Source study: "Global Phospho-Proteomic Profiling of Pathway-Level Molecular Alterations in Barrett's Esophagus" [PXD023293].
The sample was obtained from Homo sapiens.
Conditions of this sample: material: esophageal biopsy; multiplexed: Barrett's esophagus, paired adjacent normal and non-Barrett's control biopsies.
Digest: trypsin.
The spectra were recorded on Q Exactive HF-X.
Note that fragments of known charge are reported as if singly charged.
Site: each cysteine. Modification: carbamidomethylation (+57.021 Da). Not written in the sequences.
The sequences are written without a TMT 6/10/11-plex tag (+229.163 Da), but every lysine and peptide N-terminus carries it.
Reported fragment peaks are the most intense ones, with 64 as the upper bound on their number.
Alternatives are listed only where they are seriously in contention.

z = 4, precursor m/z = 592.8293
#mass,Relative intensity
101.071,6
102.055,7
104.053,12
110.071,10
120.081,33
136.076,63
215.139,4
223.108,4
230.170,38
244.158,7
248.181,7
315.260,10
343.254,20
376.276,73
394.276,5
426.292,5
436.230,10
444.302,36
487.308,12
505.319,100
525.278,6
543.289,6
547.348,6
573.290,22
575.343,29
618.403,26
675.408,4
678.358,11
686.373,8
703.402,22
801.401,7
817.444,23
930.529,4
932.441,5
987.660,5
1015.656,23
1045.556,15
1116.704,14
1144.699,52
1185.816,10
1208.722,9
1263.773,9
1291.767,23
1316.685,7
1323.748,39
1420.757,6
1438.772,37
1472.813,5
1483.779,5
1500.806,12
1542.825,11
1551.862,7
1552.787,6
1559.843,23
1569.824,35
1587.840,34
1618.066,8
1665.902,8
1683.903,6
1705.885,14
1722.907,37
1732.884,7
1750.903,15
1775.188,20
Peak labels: 505.319 y2+, 376.276 y1+, 136.076 immonium Y, 1323.748 y9+, 230.170 tag ion, 1438.772 y10+, 1722.907 a13+, 444.302 b2+, 1569.824 b12-H2O+, 1587.840 b12+, 575.343 b3+, 618.403 y3+, 1559.843 a12+, 817.444 b5+, 703.402 b4+, 343.254 b1+, 1045.556 b7+, 1750.903 b13+, 104.053 immonium M, 487.308 y2-H2O+, 1500.806 b11+, 315.260 a1+, 1208.722 y8+, 1665.902 y12+, 686.373 b4-NH3+, 244.158 y2-H2O++, 1551.862 y11+, 102.055 immonium E, 1732.884 b13-H2O+, 1316.685 b9+, 101.071 immonium Q, 1420.757 y10-H2O+, 547.348 a3+, 426.292 b2-H2O+, 1472.813 a11+, 1483.779 b11-NH3+, 930.529 b6+, 675.408 a4+
Peptide candidates: {"ITMQNLN[Deamidated]DRLASYLEK": "almost certain, 99%"}
Formula: C98[13C]8H176N24[15N]2O32S
Calculated mass: 2367.2874 Da
Explained intensity: 71%
Bonds covered: 14 of 15
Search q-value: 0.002
Protein match: Keratin, type I cytoskeletal 13 (KRT13, P13646)
Position in protein: 106-121
Precursor neutral mass: 2367.288 Da
Residues the ladder does not order: L10-A11